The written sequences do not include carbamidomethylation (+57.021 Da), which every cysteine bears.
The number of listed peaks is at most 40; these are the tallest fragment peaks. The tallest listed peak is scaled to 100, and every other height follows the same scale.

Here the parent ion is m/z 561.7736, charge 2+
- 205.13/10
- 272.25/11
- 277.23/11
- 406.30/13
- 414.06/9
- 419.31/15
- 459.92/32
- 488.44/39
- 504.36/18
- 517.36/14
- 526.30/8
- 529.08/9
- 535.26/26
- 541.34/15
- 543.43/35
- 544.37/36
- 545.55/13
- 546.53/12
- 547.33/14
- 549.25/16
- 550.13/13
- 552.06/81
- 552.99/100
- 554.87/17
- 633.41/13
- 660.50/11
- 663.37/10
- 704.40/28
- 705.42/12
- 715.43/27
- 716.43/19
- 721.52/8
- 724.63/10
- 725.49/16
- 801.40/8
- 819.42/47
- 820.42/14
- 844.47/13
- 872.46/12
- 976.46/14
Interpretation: FGVDAENKDK (99%)
Modified residues: none
Elemental formula: C48H75N13O18
Precursor error: -2.4 ppm
Bonds covered: 7 of 9
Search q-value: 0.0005
Annotation: 552.99: parent-H2O++, 819.42: y7, 488.44: y9++, 459.92: y8++, 704.40: y6, 715.43: b7-H2O, 504.36: y4, 419.31: b4, 976.46: b9, 820.42: y7 iso1, 844.47: b8-NH3, 633.41: y5, 705.42: y6 iso1, 205.13: b2, 801.40: y7-H2O

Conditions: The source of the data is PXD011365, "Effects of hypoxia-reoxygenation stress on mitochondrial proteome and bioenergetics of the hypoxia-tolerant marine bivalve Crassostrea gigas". Material from Magallana gigas was analysed. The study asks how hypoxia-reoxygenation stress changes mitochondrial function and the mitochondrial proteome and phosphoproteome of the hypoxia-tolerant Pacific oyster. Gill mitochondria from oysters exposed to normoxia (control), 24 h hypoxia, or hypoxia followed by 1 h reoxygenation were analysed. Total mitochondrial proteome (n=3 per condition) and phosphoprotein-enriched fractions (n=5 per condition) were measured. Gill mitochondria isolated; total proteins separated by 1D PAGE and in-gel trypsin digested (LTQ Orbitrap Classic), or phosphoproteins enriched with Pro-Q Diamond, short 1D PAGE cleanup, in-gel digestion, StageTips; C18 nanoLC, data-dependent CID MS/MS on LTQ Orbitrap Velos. The sample: material: gill mitochondria; extract: phosphoprotein-enriched mitochondrial proteins. Proteolytic enzyme: trypsin. Fragment masses are of low resolution, good to about 0.5 m/z.